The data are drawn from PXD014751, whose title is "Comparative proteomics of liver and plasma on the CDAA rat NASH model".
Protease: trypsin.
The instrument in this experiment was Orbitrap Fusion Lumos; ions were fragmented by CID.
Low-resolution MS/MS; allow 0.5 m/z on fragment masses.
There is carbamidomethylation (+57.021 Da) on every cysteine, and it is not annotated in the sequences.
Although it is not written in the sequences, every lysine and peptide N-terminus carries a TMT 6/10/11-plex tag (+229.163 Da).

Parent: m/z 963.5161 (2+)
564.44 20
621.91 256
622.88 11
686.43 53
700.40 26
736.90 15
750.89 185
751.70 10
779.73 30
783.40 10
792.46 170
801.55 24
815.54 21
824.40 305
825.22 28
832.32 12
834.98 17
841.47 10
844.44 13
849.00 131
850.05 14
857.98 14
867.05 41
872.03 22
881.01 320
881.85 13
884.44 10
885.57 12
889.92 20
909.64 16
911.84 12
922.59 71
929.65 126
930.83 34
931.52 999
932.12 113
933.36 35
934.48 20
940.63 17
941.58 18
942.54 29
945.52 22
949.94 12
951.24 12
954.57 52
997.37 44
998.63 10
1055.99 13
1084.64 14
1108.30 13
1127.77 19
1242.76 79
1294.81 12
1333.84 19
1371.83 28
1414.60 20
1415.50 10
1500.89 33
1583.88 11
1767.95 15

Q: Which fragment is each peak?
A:
m/z 997.37: y8
m/z 792.46: y11²⁺ +KTQ
m/z 700.40: b2 +LK
m/z 801.55: b3 +T
m/z 929.65: b4 +Q
m/z 1127.77: b6 +PT
m/z 1242.76: b7 +D
m/z 621.91: b7²⁺
m/z 1371.83: b8 +E
m/z 686.43: b8²⁺
m/z 1500.89: b9 +E
m/z 750.89: b9²⁺
m/z 824.40: b10²⁺ +M[Oxidation]
m/z 881.01: b11²⁺ +L
m/z 954.57: p-H2O²⁺
m/z 930.83: b4 iso1

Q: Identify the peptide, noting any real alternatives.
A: LKTQPTDEEM[Oxidation]LF - very strong

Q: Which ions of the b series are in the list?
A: b2, b3, b4, b6, b7, b8, b9, b10 and b11.

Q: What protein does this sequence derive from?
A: Acyl-CoA-binding protein (Dbi, P11030), residues 16 to 27.

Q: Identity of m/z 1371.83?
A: m/z 1371.83 represents b8, namely the first 8 residues (LKTQPTDE), charge 1+.